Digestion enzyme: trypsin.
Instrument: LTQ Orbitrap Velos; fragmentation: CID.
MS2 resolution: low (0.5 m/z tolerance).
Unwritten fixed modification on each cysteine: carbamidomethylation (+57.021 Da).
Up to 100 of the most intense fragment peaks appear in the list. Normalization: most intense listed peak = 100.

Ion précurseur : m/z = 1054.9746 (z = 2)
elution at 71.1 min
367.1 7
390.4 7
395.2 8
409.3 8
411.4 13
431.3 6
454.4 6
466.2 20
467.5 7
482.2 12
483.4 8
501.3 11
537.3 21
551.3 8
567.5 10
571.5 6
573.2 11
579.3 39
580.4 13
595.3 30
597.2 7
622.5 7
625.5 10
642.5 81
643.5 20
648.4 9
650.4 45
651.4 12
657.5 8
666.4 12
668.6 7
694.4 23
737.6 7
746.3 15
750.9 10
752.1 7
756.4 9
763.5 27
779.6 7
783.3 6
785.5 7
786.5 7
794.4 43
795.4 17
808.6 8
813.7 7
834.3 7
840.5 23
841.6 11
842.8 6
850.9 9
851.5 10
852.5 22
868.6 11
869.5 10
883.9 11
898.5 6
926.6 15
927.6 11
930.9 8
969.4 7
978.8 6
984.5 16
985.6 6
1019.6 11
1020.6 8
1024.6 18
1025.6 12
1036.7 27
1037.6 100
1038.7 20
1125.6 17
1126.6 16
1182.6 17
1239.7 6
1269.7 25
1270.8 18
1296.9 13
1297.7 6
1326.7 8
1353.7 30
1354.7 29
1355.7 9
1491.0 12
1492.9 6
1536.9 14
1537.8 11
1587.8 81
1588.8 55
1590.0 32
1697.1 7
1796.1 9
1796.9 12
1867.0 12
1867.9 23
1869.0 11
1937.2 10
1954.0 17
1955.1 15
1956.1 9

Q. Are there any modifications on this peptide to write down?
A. No reportable modification.

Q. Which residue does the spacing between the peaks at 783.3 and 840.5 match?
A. A gap of 57.2 fits glycine (G), residue mass 57.0.

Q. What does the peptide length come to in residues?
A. The peptide is 21 residues long.

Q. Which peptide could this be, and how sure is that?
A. TFCIPHGGGGPGMGPICVASH, very high, 99%

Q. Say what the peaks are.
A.
- b_3, 409.3
- y_5, 573.2
- b_6, 756.4
- y_7, 783.3
- y_17^2+, 794.4
- y_8, 840.5
- y_8 13C, 841.6
- y_18^2+, 850.9
- b_8-H2O, 852.5
- b_18^2+, 898.5
- y_19^2+, 930.9
- b_10, 984.5
- b_10 13C, 985.6
- y_11, 1125.6
- y_12, 1182.6
- y_13, 1239.7
- b_13, 1269.7
- b_13 13C, 1270.8
- b_14, 1326.7
- y_15, 1353.7
- y_15 13C, 1354.7
- b_16, 1536.9
- b_16 13C, 1537.8
- y_17, 1587.8
- y_17 13C, 1588.8
- b_19, 1867.0
- b_20, 1954.0
- b_20 13C, 1955.1

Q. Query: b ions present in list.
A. b3, b6, b10, b13, b14, b16, b18, b19 and b20.

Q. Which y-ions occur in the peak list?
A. y5, y7, y8, y11, y12, y13, y15, y17, y18 and y19.

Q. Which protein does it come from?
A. Glycine dehydrogenase (decarboxylating) (gcvP, Q1D7X2), residues 712 to 732.